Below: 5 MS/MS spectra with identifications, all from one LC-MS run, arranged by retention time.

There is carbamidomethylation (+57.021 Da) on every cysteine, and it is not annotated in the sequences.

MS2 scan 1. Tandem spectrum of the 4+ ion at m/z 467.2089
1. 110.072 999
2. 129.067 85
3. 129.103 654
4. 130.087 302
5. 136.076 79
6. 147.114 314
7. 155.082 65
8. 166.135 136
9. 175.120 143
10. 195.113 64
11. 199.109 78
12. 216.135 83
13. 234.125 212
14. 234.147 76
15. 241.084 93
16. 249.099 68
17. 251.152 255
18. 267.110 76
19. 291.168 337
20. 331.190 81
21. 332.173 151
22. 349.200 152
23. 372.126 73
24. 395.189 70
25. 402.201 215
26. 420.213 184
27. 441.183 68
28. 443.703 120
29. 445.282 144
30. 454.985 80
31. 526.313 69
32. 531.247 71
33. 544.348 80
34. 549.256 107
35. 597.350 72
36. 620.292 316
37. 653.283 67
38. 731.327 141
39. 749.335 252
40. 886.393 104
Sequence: (ac)-GLHQQDCVHEAEEGSK (prob. 99%)
Modified residues: acetylation on the N-terminus
Calculated monoisotopic mass: 1864.8010 Da
Interpreted peaks: 110.07: imm H | 129.10: y1-H2O | 130.09: y1-NH3 | 147.11: y1 | 195.11: b2-H2O | 216.14: y2-H2O | 234.15: y2 | 249.10: int(HE-H2O) | 251.15: int(LH) | 267.11: int(HE) | 291.17: y3 | 332.17: b3-H2O | 402.20: y4-H2O | 420.21: y4 | 441.18: b7(2+) | 443.70: y8(2+) | 531.25: y5-H2O | 549.26: y5 | 620.29: y6 | 731.33: y7-H2O | 749.34: y7 | 886.39: y8

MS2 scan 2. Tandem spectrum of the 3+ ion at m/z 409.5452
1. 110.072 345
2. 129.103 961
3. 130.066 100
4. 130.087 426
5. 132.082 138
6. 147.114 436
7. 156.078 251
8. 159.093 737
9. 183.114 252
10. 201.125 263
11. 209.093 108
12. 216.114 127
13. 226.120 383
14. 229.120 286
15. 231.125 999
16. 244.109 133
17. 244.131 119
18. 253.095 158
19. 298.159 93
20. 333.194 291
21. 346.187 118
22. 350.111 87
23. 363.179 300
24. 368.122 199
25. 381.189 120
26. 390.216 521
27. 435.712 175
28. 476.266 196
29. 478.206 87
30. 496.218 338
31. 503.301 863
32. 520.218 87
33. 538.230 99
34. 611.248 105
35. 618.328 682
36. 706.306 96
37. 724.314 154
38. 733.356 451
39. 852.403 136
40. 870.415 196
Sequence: LDKHN(deam)DLGWK (prob. 99%)
Modified residues: deamidation on N5
Calculated monoisotopic mass: 1225.6091 Da
Interpreted peaks: 110.07: imm H | 129.10: y1-H2O | 130.09: y1-NH3 | 147.11: y1 | 159.09: imm W | 201.13: a2 | 216.11: int(GW-CO) | 229.12: b2 | 244.11: int(GW) | 244.13: int(DK) | 253.10: int(HN(deam)) | 333.19: y2 | 368.12: int(HN(deam)D) | 381.19: int(DKH) | 390.22: y3 | 435.71: y7(2+) | 476.27: b4-H2O | 496.22: int(DKHN(deam)) | 503.30: y4 | 618.33: y5 | 733.36: y6 | 852.40: y7-H2O | 870.42: y7

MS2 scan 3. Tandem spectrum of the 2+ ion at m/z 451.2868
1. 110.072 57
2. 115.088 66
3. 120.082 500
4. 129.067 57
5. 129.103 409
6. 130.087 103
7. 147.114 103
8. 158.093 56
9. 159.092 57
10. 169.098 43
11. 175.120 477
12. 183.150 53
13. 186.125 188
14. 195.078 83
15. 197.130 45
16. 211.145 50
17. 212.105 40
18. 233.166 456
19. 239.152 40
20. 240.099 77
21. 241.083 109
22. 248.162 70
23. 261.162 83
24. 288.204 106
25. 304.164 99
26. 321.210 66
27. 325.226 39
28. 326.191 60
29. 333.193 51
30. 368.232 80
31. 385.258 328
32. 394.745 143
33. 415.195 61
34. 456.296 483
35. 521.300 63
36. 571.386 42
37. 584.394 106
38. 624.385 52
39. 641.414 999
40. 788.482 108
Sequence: LFGKAPLR (prob. 99%)
Modified residues: none
Calculated monoisotopic mass: 900.5545 Da
Interpreted peaks: 120.08: imm F | 158.09: y1-NH3 | 169.10: int(AP) | 175.12: y1 | 183.15: int(PL-CO) | 186.13: int(GK) | 211.15: int(PL) | 233.17: a2 | 261.16: b2 | 288.20: y2 | 321.21: y6(2+) | 333.19: int(FGK) | 368.23: y3-NH3 | 385.26: y3 | 394.75: y7(2+) | 456.30: y4 | 584.39: y5 | 624.39: y6-NH3 | 641.41: y6 | 788.48: y7

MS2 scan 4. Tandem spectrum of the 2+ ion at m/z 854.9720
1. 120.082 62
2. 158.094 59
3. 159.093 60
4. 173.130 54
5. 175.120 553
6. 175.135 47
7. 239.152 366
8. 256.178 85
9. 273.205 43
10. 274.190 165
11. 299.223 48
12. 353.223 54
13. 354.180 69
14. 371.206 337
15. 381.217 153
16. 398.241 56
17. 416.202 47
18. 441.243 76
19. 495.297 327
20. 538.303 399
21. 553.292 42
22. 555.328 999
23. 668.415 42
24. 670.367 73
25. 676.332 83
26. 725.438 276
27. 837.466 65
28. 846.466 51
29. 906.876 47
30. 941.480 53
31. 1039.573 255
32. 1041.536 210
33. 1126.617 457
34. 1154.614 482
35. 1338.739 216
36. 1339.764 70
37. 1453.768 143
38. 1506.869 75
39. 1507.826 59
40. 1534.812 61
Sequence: VRDLWWQGIPPSVR (prob. 99%)
Modified residues: none
Calculated monoisotopic mass: 1707.9209 Da
Interpreted peaks: 158.09: y1-NH3 | 159.09: imm W | 175.12: y1 | 239.15: b2-NH3 | 256.18: b2 | 274.19: y2 | 354.18: b3-NH3 | 371.21: b3 | 381.22: int(PPSV) | 441.24: y4-NH3 | 538.30: y5-NH3 | 555.33: y5 | 668.42: y6 | 670.37: b5 | 725.44: y7 | 846.47: parent-NH3(2+) | 1039.57: y9 | 1041.54: b8 | 1126.62: a9 | 1154.61: b9 | 1338.74: y11 | 1453.77: y12 | 1534.81: b13

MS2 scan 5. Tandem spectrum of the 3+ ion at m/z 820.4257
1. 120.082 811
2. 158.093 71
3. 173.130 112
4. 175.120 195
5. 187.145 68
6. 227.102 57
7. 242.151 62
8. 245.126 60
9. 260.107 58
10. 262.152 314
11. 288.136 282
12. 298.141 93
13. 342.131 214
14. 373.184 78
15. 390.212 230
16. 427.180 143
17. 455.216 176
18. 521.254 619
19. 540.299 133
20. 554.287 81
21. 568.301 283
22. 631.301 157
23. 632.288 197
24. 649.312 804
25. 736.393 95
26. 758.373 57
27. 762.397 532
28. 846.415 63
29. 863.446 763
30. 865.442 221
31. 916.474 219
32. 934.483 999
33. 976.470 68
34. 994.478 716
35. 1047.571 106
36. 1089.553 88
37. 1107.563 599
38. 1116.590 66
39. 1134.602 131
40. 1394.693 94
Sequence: LPEDLPAEELFASIATIQMQSR (prob. 99%)
Modified residues: none
Calculated monoisotopic mass: 2458.2414 Da
Interpreted peaks: 120.08: imm F | 158.09: y1-NH3 | 175.12: y1 | 227.10: int(PE) | 242.15: int(IQ) | 245.13: y2-NH3 | 260.11: int(QM) | 262.15: y2 | 298.14: int(PAE) | 342.13: int(PED) | 373.18: y3-NH3 | 390.21: y3 | 455.22: b4 | 521.25: y4 | 568.30: b5 | 631.30: y5-H2O | 632.29: y5-NH3 | 649.31: y5 | 736.39: b7 | 762.40: y6 | 846.42: y7-NH3 | 863.45: y7 | 865.44: b8 | 916.47: y8-H2O | 934.48: y8 | 976.47: b9-H2O | 994.48: b9 | 1047.57: y9 | 1089.55: b10-H2O | 1107.56: b10 | 1116.59: y10-H2O | 1134.60: y10 | 1394.69: b13-H2O

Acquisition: Species sampled: Homo sapiens. Digestion of the proteins employed trypsin. Precursors were fragmented using HCD.